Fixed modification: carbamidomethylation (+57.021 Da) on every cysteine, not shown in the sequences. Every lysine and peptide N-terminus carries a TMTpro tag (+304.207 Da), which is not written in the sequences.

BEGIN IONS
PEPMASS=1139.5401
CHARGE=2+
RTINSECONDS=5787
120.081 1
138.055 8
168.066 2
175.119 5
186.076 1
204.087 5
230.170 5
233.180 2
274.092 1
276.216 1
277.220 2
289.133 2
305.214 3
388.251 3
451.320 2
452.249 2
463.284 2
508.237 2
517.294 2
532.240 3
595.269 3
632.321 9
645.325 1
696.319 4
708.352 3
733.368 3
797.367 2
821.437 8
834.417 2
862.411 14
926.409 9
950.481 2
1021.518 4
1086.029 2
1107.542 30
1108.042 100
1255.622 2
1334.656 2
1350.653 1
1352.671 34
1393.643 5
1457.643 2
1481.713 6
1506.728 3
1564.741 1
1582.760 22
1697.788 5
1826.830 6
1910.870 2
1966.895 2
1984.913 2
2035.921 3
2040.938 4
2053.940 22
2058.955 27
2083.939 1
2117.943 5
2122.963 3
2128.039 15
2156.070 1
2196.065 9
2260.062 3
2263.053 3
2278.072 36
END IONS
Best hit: M[Oxidation]EDTEPFSAELLSAMMR
Confidence: 0.99
Modifications: oxidation on M1; Calculated mass: 2277.0652 Da; Error: +0.2 ppm; Intensity explained: 49%; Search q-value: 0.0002; From protein: Guanine nucleotide-binding protein G(o) subunit alpha (Gnao1, P59215); Protein's organism: Rattus norvegicus; Observed mass: 2277.066 Da
What each peak is: 2278.072: p | 1352.671: y12 | 1107.542: p-CH4SO++ | 1582.760: y14 | 862.411: b5-CH4SO | 632.321: b3-CH4SO | 926.409: b5 | 821.437: y7 | 1481.713: y13 | 1826.830: y16 | 175.119: y1 | 1697.788: y15 | 1393.643: b10-CH4SO | 1021.518: y9 | 696.319: b3 | 305.214: whole tag | 595.269: y5 | 1506.728: b11-CH4SO | 733.368: b4-CH4SO | 708.352: y6 | 532.240: PFSAE internal | 1457.643: b10 | 452.249: b1 | 1334.656: y12-H2O | 1255.622: y11 | 517.294: b2-CH4SO | 950.481: y8 | 508.237: y4 | 797.367: b4 | 289.133: y2-NH3 | 1564.741: y14-H2O | 120.081: Imm-F | 645.325: PFSAEL internal

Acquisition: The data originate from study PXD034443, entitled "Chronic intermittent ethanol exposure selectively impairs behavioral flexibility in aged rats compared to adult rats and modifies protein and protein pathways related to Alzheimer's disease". The sample was taken from Rattus norvegicus. The sample: material: hippocampus; time: young adult (8 weeks old at start); tmt mix: ethanol gavage and water gavage rats; fraction: 22. Digest: trypsin. Analysis was carried out on Q Exactive HF.